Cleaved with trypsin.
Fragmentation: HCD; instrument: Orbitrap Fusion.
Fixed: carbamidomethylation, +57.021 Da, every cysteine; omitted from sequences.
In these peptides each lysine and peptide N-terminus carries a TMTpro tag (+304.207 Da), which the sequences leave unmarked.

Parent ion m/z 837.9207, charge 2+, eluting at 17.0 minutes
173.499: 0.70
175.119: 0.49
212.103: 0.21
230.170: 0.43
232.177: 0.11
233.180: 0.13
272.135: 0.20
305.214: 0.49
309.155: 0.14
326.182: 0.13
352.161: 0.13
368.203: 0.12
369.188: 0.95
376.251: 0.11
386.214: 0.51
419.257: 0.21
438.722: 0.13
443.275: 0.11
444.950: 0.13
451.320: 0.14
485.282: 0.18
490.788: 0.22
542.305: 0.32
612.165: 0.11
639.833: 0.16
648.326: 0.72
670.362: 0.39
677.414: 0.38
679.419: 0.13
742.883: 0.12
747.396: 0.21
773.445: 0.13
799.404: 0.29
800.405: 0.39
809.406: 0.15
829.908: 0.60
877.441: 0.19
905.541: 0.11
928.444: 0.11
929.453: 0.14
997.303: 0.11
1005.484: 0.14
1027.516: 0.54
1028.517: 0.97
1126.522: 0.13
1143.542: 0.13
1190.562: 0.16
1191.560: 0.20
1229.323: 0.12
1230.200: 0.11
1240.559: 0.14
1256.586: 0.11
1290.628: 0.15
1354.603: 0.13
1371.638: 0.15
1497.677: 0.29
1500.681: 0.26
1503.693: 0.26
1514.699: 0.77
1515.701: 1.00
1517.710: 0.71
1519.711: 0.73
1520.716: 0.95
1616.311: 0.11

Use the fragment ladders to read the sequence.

A neutral mass of 1673.827 Da follows from the precursor at m/z 837.9207 with charge 2+.

From the C-terminus, the y series, with water plus one proton (19.018) as its origin:
y1 175.119: +156.101 = R
y3 386.214: +211.095 = a gap that could be N + P
y4 485.282: +99.068 = V
y5 542.305: +57.023 = G
y6 670.362: +128.057 = Q
y7 799.404: +129.042 = E
y8 928.444: +129.040 = E
y9 1027.516: +99.072 = V
y11 1256.586: +229.070 = a gap that could be D + N
From the final y ion to the whole peptide (MH+): 418.25 = N with the terminal +304.21

The b-ion series, read from the N-terminus, with a start of 1.007 (one proton):
b1 419.257: +418.250 = N with the terminal +304.21
b3 648.326: +229.069 = a gap that could be D + N
b4 747.396: +99.070 = V
b6 1005.484: +258.088 = possibly E + E
b8 1190.562: +185.078 = a gap that could be A + N, or G + Q

So far the sequence reads N{229.069}VEEQGV{211.095}R, with masses in place of the unread parts.

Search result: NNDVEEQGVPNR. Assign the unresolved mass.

ND accounts for the 229.069 gap (calc. 229.070).
PN accounts for the 211.095 gap (calc. 211.096).
Whole peptide: calculated 1673.829 Da, measured 1673.827.

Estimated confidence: 99%
Fragment annotation: y1+ 175.119; y2-NH3+ 272.135; cleaved tag 305.214; y3-H2O+ 368.203; y3-NH3+ 369.188; y3+ 386.214; b1+ 419.257; y4+ 485.282; y5+ 542.305; b3+ 648.326; y6+ 670.362; b4+ 747.396; y7+ 799.404; y8+ 928.444; b6+ 1005.484; y9+ 1027.516; b8+ 1190.562; b8+ isotope 1191.560; y11+ 1256.586